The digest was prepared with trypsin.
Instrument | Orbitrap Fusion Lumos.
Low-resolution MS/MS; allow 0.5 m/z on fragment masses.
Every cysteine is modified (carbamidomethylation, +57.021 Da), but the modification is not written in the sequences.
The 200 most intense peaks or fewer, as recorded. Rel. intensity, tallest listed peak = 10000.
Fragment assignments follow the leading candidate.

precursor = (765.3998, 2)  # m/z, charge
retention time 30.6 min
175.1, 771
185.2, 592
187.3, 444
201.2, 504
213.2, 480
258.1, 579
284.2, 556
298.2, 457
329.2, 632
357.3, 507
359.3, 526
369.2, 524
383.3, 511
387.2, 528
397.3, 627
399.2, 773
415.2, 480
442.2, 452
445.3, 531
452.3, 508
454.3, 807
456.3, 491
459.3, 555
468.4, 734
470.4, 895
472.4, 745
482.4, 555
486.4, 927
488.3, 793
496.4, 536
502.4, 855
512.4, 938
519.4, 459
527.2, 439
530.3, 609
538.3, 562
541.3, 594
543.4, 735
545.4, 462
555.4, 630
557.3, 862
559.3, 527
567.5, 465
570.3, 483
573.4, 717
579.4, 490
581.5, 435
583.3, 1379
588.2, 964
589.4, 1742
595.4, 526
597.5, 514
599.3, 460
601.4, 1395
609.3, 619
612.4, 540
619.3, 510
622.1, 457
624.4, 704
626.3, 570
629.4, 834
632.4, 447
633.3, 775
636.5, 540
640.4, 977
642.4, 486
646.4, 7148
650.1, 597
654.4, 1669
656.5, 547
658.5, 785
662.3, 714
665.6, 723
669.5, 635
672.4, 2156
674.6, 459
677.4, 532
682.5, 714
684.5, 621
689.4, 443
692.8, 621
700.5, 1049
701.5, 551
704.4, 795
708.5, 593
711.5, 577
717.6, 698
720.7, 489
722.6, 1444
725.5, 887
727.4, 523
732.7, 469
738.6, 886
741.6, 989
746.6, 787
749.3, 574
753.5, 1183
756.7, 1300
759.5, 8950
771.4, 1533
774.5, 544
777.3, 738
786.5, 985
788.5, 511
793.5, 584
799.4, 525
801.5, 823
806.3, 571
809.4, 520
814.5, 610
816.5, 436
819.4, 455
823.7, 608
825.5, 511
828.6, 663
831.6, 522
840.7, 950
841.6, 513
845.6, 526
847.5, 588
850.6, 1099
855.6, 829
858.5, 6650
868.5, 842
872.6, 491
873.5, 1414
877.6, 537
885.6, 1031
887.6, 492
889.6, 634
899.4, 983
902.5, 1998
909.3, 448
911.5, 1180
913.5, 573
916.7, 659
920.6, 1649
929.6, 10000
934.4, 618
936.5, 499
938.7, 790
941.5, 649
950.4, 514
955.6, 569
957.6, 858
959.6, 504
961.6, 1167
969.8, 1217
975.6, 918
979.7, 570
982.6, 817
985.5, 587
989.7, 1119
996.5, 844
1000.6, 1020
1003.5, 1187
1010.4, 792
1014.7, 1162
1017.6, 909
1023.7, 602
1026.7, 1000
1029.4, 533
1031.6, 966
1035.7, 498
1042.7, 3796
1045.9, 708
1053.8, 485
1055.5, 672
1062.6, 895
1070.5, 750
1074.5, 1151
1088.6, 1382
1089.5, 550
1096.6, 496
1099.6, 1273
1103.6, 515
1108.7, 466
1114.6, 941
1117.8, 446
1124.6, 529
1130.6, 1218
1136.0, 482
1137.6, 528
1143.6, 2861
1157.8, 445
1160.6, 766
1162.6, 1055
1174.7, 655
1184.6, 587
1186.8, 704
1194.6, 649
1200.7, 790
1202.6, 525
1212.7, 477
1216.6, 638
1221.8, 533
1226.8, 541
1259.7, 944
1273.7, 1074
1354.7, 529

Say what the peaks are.
175.1  y1 +R
445.3  y4 +AQA
502.4  y5 +G
589.4  y6 +S
646.4  y7 +G
759.5  y8 +I
858.5  y9 +V
929.6  y10 +A
1042.7  y11 +I
258.1  b3 +ADA
359.3  b4 +T
488.3  b5 +E
601.4  b6 +I
672.4  b7 +A
771.4  b8 +V
941.5  b10 +IG
629.4  y7-NH3
911.5  y10-H2O
583.3  b6-H2O
654.4  b7-H2O
753.5  b8-H2O
1000.6  a11
756.7  parent-H2O²⁺

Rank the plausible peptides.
{"ADATEIAVIGSGAQAR": "99%"}

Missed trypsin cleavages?
Count: 0.

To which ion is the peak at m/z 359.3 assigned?
At m/z 359.3 the ion is b4, which denotes the first 4 residues (ADAT), charge 1+.